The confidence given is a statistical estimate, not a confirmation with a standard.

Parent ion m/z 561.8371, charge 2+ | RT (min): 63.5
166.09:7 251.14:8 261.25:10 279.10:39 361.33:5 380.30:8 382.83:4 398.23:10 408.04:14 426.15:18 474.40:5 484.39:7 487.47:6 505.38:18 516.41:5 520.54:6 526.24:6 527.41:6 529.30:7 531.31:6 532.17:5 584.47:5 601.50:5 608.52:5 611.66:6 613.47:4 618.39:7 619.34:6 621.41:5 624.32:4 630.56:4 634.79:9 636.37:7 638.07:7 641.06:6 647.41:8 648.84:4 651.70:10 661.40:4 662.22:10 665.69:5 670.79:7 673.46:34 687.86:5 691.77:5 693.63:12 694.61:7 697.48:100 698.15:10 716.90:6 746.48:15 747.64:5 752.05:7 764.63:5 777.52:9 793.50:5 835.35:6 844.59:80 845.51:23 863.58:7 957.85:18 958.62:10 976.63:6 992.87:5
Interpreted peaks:
- y4+, 487.47
- y6+ +PI, 697.48
- y7+ +F, 844.59
- b1+ +(fo)-H, 166.09
- b2+ +L, 279.10
- b3+ +F, 426.15
- b5+ +PI, 636.37
- b7+ +QV, 863.58
- b8+ +I, 976.63
- b2-H2O+, 261.25
- b4-H2O+, 505.38
- b5-H2O+, 618.39
- b6-H2O+, 746.48
- a2+, 251.14
- a3+, 398.23
- b6-H2O+ 13C, 747.64
Top hit: (fo)-HLFPIQVIK [fair]
Measured neutral mass: 1121.660 Da

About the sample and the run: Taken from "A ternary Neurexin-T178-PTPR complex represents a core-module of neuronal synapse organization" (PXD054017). Organisms in this study: Mus musculus and Rattus norvegicus. The sample: material: brain membrane fraction; treatment: affinity purification with anti-RTN4R; method: Orbitrap Elite, CID top10. Proteins were subjected to digestion with trypsin. Fragments were measured at unit resolution, so match them within 0.5 m/z.